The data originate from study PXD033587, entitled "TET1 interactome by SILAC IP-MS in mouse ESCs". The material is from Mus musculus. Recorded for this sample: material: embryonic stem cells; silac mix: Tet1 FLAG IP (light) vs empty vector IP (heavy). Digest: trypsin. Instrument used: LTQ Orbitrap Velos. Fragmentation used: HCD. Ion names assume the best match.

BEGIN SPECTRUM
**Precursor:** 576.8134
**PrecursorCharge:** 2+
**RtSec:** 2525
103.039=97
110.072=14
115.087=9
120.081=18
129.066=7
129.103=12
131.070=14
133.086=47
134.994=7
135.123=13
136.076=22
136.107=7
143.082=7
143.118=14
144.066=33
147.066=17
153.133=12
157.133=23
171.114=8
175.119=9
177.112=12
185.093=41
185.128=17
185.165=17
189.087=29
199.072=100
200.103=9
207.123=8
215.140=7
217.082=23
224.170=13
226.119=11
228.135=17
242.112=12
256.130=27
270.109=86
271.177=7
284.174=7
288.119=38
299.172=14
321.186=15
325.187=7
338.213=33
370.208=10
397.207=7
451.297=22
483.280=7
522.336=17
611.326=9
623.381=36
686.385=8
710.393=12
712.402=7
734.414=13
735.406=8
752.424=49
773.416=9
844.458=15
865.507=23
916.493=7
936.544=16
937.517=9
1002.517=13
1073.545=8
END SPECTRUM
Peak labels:
y1 +K(+6) 153.133
y2 +A 224.170
y3 +N 338.213
y4 +L 451.297
y5 +A 522.336
y6 +T 623.381
y7 +E 752.424
y8 +L 865.507
y9 +A 936.544
b2 +DT 217.082
b3 +A 288.119
y1-H2O 135.123
y1-NH3 136.107
y3-NH3 321.186
y7-H2O 734.414
b2-H2O 199.072
b3-H2O 270.109
a2 189.087
internal-AL-CO 157.133
internal-AL 185.128
internal-LN 228.135
internal-ALN 299.172
internal-ALNA 370.208
Top hit: DTALETALNAK(+6) (very strong, 99%)
Theoretical neutral mass: 1151.6129 Da | Precursor error: -0.6 ppm | Bonds covered: 9 of 10 | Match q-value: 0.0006 | From protein: SWI/SNF-related matrix-associated actin-dependent regulator of chromatin subfamily A member 4 (Smarca4, Q3TKT4) | Observed mass: 1151.612 Da | Stretches of unproven order: D1-T2